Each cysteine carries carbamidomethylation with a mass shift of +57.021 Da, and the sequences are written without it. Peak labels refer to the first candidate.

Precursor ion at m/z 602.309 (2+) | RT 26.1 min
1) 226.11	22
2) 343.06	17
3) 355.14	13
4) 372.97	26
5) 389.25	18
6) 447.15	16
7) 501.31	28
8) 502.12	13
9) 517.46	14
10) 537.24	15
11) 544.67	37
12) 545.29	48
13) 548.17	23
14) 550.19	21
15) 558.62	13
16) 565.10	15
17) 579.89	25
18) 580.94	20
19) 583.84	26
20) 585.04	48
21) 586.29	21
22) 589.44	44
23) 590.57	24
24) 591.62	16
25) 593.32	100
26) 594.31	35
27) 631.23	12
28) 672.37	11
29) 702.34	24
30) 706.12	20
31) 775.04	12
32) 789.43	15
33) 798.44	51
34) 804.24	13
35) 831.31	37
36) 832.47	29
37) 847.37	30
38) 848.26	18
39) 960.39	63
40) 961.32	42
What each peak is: {"b(2)-18": 226.11, "b(3)-18": 355.14, "b(3)": 372.97, "y(3)": 389.25, "y(9)^2+": 545.29, "y(5)": 589.44, "prec-18^2+": 593.32, "y(6)": 702.34, "y(7)": 831.31, "y(8)": 960.39, "y(8) 13C": 961.32}
What it could be:
#1 DKEEIAEIEK 99%
Modifications: none
Formula: C51H86N12O21
Theoretical neutral mass: 1202.6030 Da
Measured neutral mass: 1202.603 Da
Order not fixed by the main ion series: A6-E7, I8-K10

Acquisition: Protein cleavage by trypsin. Fragmentation was done with CID. The fragment scans are low resolution (about ±0.5 m/z).